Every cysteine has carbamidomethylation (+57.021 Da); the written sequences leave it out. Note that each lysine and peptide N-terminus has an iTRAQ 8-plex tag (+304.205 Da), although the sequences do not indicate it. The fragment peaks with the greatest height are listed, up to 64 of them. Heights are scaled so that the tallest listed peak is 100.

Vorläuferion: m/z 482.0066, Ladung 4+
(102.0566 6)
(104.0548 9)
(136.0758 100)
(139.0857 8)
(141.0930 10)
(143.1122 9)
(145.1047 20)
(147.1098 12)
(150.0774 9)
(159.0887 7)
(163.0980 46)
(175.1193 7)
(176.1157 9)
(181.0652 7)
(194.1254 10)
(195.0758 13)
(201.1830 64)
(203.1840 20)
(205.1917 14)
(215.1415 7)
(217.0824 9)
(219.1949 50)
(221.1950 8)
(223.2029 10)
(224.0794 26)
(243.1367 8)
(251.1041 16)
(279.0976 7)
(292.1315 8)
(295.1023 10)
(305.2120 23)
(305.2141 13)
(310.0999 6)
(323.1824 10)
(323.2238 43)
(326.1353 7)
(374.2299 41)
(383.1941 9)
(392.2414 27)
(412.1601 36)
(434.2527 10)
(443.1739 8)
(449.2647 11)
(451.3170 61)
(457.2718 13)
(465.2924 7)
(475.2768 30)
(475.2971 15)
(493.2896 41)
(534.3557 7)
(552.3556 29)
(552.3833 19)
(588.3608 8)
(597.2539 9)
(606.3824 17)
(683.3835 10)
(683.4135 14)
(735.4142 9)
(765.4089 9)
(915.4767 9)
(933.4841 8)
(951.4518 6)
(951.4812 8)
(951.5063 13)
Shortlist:
1. STLETDYQMTK: 99%
Monoisotopic mass: 1924.0073 Da; Bonds covered: 8 of 10; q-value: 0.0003; Protein: Adenosine deaminase (ADA, A0ABI7YI20); Location: 302-312
Fragment annotation: 451.3170 -> y1, 552.3556 -> y2, 683.4135 -> y3, 392.2414 -> b1, 493.2896 -> b2, 606.3824 -> b3, 735.4142 -> b4, 951.4812 -> b6, 534.3557 -> y2-H2O, 475.2768 -> b2-H2O, 588.3608 -> b3-H2O, 933.4841 -> b6-H2O, 465.2924 -> a2, 104.0548 -> immonium M, 136.0758 -> immonium Y, 305.2120 -> tag ion

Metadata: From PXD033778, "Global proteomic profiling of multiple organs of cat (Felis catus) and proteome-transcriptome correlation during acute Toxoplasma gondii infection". The material is from Felis catus. The digest was prepared with trypsin. Instrument of acquisition: TripleTOF 5600.